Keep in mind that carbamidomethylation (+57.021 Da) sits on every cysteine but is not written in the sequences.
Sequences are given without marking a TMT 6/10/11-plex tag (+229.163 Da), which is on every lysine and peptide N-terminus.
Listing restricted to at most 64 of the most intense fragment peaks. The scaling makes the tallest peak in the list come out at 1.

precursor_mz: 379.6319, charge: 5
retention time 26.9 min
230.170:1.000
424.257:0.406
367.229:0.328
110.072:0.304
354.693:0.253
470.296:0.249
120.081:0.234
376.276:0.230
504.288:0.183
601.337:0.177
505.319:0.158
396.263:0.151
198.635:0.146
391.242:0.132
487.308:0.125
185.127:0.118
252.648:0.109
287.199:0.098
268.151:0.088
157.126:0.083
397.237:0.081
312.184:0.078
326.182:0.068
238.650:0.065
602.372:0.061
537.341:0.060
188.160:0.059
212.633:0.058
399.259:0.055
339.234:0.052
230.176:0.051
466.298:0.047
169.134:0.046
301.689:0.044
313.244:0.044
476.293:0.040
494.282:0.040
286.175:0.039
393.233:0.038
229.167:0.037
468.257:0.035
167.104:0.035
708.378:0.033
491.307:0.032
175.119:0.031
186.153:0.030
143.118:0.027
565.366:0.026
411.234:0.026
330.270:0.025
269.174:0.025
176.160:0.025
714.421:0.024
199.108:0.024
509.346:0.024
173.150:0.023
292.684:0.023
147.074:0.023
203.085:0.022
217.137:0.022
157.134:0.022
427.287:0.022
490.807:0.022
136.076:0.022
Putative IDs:
1) HHFGINKPEK	very strong
PTMs: only the fixed ones
Chemical formula: C79[13C]12H143N20[15N]3O20
Theoretical neutral mass: 1893.1193 Da
Share of listed intensity explained: 54%
Cleavages seen: 9 of 9
Organism: Homo sapiens
Neutral mass: 1893.123 Da
Order not shown by the fragments: none
Matched peaks:
110.072,imm(H)
120.081,imm(F)
230.170,intact tag
252.648,b2^2
292.684,y3-H2O^2
301.689,y3^2
326.182,b3^2
339.234,a1
354.693,b4^2
367.229,b1
376.276,y1
411.234,b5^2
468.257,b6^2
476.293,a2
487.308,y2-H2O
504.288,b2
505.319,y2
537.341,y5^2
602.372,y3
708.378,b4

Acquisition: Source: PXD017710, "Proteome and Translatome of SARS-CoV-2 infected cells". Sample species: Homo sapiens. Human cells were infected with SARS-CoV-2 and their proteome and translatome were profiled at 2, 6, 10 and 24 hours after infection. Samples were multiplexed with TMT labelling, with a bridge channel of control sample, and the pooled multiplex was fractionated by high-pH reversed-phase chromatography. Sample details: run type: fraction series; material: cells; fraction: 7. Protease: trypsin. Instrument and fragmentation method: Q Exactive HF, HCD.